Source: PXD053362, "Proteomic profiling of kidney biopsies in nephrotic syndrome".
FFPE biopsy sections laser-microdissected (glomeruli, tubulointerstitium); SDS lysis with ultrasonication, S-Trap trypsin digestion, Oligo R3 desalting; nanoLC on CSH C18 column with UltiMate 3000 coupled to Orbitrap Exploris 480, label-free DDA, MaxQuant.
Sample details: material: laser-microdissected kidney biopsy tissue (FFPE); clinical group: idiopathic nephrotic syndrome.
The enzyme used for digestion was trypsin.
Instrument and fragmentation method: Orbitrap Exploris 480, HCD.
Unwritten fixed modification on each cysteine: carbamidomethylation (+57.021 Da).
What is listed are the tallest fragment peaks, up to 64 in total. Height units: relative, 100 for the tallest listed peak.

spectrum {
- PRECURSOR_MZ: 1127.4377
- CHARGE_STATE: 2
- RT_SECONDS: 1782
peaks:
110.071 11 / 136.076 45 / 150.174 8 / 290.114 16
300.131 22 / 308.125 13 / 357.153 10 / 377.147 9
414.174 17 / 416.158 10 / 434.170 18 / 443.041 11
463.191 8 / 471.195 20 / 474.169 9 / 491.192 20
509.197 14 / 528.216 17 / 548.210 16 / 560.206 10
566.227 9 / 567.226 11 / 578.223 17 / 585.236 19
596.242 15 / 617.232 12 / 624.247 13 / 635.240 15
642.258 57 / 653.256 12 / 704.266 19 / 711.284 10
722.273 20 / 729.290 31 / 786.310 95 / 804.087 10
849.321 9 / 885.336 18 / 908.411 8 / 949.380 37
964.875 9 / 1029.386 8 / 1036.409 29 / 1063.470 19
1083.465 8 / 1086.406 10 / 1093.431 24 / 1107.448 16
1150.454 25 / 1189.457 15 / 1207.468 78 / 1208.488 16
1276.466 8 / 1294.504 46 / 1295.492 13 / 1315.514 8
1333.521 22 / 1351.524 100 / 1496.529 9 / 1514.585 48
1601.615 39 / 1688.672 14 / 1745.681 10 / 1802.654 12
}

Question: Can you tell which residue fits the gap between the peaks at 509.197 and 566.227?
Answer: Gap 57.030: glycine (G), residue mass 57.021.

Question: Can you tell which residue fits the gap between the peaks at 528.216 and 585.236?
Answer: The residue matching the gap of 57.020 is glycine (G), residue mass 57.021.

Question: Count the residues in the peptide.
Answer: The peptide is 28 residues long.

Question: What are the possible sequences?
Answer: GSYGSGGSSYGSGGGSYGSGGGGGGHGS
Assignment confidence: very high, 99%

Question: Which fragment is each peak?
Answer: 110.071 imm. H, 136.076 imm. Y, 290.114 b3-H2O, 300.131 y3, 308.125 b3, 357.153 y4, 414.174 y5, 434.170 b5-H2O, 471.195 y6, 491.192 b6-H2O, 509.197 b6, 528.216 y7, 548.210 b7-H2O, 566.227 b7, 567.226 y8-H2O, 585.236 y8, 624.247 y9-H2O, 635.240 b8-H2O, 642.258 y9, 653.256 b8, 711.284 y10-H2O, 722.273 b9-H2O, 729.290 y10, 786.310 y11, 885.336 b10-H2O, 949.380 y12, 964.875 y25-H2O^2, 1029.386 b12-H2O, 1036.409 y13, 1086.406 b13-H2O, 1093.431 y14, 1150.454 y15, 1189.457 y16-H2O, 1207.468 y16, 1294.504 y17, 1333.521 y18-H2O, 1351.524 y18, 1514.585 y19, 1601.615 y20, 1688.672 y21, 1745.681 y22

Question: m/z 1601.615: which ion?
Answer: m/z 1601.615 is due to y20, that is, the last 20 residues (SYGSGGGSYGSGGGGGGHGS), charge 1+.

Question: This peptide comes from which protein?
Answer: Keratin, type II cytoskeletal 1 (KRT1, P04264), residues 550 to 577.